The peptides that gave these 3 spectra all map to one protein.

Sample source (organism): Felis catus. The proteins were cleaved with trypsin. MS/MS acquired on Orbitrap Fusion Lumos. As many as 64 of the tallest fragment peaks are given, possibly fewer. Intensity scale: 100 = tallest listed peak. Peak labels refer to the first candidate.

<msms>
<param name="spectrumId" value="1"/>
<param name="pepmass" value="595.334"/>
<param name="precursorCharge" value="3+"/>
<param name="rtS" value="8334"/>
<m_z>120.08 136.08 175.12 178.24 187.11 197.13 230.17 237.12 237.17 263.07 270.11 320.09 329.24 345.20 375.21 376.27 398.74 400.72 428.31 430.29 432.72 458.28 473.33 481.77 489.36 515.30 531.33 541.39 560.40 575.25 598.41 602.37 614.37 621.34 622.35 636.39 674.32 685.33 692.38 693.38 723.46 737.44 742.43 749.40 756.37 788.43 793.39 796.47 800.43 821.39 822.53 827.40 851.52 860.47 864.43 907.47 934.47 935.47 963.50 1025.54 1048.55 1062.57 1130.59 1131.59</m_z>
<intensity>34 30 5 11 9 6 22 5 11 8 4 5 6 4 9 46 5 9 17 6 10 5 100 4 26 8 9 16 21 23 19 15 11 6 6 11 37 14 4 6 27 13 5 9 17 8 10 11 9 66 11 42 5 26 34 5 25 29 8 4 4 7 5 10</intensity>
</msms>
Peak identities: 376.27 = y1 | 473.33 = y2 | 237.17 = y2++ | 636.39 = y3 | 737.44 = y4 | 345.20 = b1 | 575.25 = b3 | 674.32 = b4 | 821.39 = b5 | 934.47 = b6 | 1130.59 = b8-H2O | 793.39 = a5 | 120.08 = immonium F | 136.08 = immonium Y | 230.17 = tag ion | 935.47 = b6 M+1
ID: [TMT6plex]-DDDVFIITYPK[TMT6plex] (prob. 99%)
Another precursor seems to contribute: [TMT6plex]-VVIGM[Oxidation]DVAASEFFR, charge 3, m/z 595.98; its peaks: 175.12 = y1 | 428.31 = b2 | 541.39 = b3 | 598.41 = b4 | 685.33 = y5 | 756.37 = y6 | 827.40 = y7 | 860.47 = b6

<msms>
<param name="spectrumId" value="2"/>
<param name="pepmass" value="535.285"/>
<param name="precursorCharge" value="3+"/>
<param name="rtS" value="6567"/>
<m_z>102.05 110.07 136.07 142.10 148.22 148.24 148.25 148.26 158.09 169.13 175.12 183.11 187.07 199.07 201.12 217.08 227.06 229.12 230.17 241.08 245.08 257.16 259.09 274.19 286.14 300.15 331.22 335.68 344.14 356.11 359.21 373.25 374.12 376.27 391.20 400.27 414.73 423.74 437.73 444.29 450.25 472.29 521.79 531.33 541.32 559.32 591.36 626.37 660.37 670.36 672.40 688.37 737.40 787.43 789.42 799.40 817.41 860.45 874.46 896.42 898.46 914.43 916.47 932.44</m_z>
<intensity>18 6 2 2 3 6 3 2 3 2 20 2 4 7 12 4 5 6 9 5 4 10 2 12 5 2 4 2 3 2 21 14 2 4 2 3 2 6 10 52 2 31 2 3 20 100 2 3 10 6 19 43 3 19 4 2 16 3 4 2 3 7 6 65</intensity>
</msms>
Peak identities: 175.12 = y1 | 274.19 = y2 | 373.25 = y3 | 444.29 = y4 | 672.40 = y6 | 787.43 = y7 | 916.47 = y8 | 359.21 = b1 | 472.29 = b2 | 688.37 = b4 | 817.41 = b5 | 932.44 = b6 | 158.09 = y1-NH3 | 257.16 = y2-NH3 | 898.46 = y8-H2O | 541.32 = b3-H2O | 670.36 = b4-H2O | 799.40 = b5-H2O | 914.43 = b6-H2O | 331.22 = a1 | 531.33 = a3 | 660.37 = a4 | 789.42 = a5 | 183.11 = internal LS-H2O | 187.07 = internal DA | 199.07 = internal SE-H2O | 201.12 = internal LS | 217.08 = internal SE | 227.06 = internal ED-H2O | 229.12 = internal DL | 241.08 = internal EE-H2O | 245.08 = internal ED | 259.09 = internal EE | 286.14 = internal DAV | 300.15 = internal LDA | 344.14 = internal DLD | 356.11 = internal EED-H2O | 374.12 = internal EED | 102.05 = immonium E | 230.17 = tag ion
ID: [TMT6plex]-ELSEEDLDAVVR (prob. 99%)

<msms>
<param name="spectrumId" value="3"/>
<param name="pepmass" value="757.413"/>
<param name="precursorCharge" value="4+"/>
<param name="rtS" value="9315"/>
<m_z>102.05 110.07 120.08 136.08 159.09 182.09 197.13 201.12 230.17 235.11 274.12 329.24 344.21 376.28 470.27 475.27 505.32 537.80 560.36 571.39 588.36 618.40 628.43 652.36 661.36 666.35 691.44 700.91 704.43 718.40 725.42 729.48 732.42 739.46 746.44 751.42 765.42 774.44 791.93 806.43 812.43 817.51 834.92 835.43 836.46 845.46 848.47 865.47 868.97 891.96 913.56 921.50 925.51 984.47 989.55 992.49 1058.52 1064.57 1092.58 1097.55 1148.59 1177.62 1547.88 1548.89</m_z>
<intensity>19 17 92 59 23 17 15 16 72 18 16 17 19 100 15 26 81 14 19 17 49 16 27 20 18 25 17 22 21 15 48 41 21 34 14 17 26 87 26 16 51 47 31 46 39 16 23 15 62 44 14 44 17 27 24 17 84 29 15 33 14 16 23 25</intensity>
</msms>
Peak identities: 376.28 = y1 | 537.80 = y6++ | 732.42 = y9++ | 812.43 = y10++ | 868.97 = y11++ | 925.51 = y12++ | 989.55 = y13++ | 475.27 = b3 | 588.36 = b4 | 774.44 = b5 | 921.50 = b6 | 1177.62 = b8 | 560.36 = a4 | 746.44 = a5 | 102.05 = immonium E | 110.07 = immonium H | 120.08 = immonium F | 136.08 = immonium Y | 159.09 = immonium W | 230.17 = tag ion
ID: [TMT6plex]-SGTIWFQQILC[Carbamidomethyl]LIYFEEHRK[TMT6plex] (prob. 99%)

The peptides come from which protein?
Sulfotransferase (LOC101091113, A0ABI7XJ22).

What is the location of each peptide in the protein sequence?
DDDVFIITYPK (53-63), SGTIWFQQILCLIYFEEHRK (64-83), ELSEEDLDAVVR (223-234).

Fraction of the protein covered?
Coverage by residue: 43 of 308 (14%).